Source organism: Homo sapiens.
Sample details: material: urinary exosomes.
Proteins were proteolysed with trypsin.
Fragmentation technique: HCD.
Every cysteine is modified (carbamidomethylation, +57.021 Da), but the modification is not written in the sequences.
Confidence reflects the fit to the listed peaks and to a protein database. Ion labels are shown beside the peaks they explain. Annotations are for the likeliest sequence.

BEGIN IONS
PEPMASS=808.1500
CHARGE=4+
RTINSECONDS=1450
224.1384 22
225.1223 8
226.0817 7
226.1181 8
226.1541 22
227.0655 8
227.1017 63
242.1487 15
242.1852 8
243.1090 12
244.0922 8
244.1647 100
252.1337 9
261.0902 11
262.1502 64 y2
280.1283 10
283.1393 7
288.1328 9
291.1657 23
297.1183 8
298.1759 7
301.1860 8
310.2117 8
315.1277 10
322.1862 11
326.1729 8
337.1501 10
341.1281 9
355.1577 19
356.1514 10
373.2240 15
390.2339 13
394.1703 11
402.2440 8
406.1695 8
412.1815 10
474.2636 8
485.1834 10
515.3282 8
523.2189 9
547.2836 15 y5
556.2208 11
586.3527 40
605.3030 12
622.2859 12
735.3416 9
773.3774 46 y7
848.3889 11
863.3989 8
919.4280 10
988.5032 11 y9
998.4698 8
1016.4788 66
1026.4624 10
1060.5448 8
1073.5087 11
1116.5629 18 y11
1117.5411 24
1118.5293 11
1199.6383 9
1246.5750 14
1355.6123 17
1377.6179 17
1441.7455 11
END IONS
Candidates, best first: {"GN(deam)PEQTPVLKPEEEAPAPEVGASKPEGIDSR": 0.30, "GNPEQ(deam)TPVLKPEEEAPAPEVGASKPEGIDSR": 0.20, "GNPEQTPVLKPEEEAPAPEVGASKPEGIDSR at M+1": 0.10, "other": 0.40}